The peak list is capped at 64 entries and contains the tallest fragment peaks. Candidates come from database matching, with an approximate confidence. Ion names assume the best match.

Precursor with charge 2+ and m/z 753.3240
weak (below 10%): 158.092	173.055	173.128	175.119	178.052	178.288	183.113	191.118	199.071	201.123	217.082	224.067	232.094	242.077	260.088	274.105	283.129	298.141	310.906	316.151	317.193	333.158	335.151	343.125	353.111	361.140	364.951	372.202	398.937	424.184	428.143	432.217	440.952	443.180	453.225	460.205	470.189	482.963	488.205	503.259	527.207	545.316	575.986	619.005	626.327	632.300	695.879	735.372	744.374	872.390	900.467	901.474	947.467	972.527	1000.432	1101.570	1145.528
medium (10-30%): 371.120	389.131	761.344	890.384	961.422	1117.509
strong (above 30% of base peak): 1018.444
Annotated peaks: y1-NH3 (158.092), b2 (173.055), y1 (175.119), int. SE-H2O (199.071), int. SE (217.082), a3 (232.094), b3-H2O (242.077), b3 (260.088), int. GSE (274.105), int. SEV-H2O (298.141), int. SEV (316.151), y3 (317.193), b4-H2O (371.120), b4 (389.131), y4 (432.217), b5-H2O (470.189), y5 (503.259), b6-H2O (527.207), y6 (632.300), y7 (761.344), y8 (890.384), y9 (961.422), y10-H2O (1000.432), y10 (1018.444), y11 (1117.509)
Plausible peptides: {"DGSEVGAEEEADAAR": "secure, 99%"}
Modifications: none
Monoisotopic mass: 1504.6278 Da
Intensity explained: 72%
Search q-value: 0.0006
Protein match: Shugoshin 2A (Sgo2a, Q7TSY8)
Protein positions: 410-424
Observed mass: 1504.633 Da
Stretches of unproven order: D1-G2

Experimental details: The sample was prepared from Mus musculus. Sample details: strain: EGFP-SSC cell line; material: spermatogonial stem cell lysate; treatment: H3K9me2 peptide bait; time: 48 h differentiation co-culture; extract: biotin-streptavidin peptide pull-down, on-bead digest. Enzyme: trypsin. Note that the instrument was Orbitrap Fusion Lumos. Fragment peaks have been charge-reduced to 1+ wherever their charge could be determined.